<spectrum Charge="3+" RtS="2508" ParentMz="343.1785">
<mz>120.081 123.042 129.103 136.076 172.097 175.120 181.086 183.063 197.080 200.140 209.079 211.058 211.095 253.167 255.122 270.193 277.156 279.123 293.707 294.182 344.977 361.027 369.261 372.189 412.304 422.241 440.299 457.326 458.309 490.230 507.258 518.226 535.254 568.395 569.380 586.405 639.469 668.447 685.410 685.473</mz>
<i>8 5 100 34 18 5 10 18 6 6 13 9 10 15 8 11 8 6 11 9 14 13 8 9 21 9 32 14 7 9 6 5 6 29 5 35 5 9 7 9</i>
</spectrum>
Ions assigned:
294.182  y2
422.241  y4
372.189  b3
535.254  b4
277.156  y2-NH3
518.226  b4-NH3
507.258  a4
120.081  imm F
136.076  imm Y
Plausible peptides:
1. KENYAGAKF - 99%
Molecular formula: C47H70N12O14 | Calculated mass: 1026.5134 Da | Precursor error: +0.2 ppm | Matched intensity: 17% | Bonds covered: 4 of 8 | Protein: Proline-rich nuclear receptor coactivator 1 (PNRC1, Q12796) | Organism: Homo sapiens

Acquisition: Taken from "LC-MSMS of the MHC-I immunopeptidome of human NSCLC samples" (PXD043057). The sample analysed here came from Homo sapiens. Sample details: material: lung tumor tissue; clinical group: non-small cell lung carcinoma; extract: MHC class I immunoprecipitation (W6/32), eluted peptides. Note that the peptides were measured with no protease digestion. Instrument = orbitrap.